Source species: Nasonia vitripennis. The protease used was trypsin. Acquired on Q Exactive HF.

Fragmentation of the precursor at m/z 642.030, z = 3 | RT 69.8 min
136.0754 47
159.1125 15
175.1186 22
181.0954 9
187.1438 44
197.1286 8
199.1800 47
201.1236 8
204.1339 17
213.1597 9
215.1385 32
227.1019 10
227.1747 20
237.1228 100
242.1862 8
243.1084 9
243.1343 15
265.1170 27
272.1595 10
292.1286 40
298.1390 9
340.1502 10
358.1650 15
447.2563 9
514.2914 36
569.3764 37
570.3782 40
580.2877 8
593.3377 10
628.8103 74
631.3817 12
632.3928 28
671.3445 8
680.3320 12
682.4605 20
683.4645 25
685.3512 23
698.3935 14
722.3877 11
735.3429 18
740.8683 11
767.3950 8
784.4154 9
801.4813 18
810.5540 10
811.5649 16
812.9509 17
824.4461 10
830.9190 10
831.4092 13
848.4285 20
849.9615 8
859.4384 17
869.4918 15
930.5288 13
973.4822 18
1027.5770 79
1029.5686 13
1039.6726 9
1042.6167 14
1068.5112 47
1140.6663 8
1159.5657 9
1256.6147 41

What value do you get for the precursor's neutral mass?
The expression (m/z − 1.00728) × 3 evaluates to 1923.068 Da.

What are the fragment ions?
199.1800 [a2] | 204.1339 [y2] | 227.1747 [b2] | 272.1595 [y5-NH3(2+)] | 447.2563 [y4] | 514.2914 [y10(2+)] | 631.3817 [y6] | 767.3950 [b7-NH3] | 784.4154 [b7] | 801.4813 [y8] | 930.5288 [y9] | 1027.5770 [y10] | 1140.6663 [y11]

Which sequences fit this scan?
LLNQDSLLPEGLAIKDGK [0.99]
Likely also present: TYYQLPWNHESAFIR (3+, m/z 642.32): 175.1186 [y1] | 265.1170 [b2] | 593.3377 [y5] | 859.4384 [y7] | 973.4822 [y8] | 1159.5657 [y9] | 1256.6147 [y10]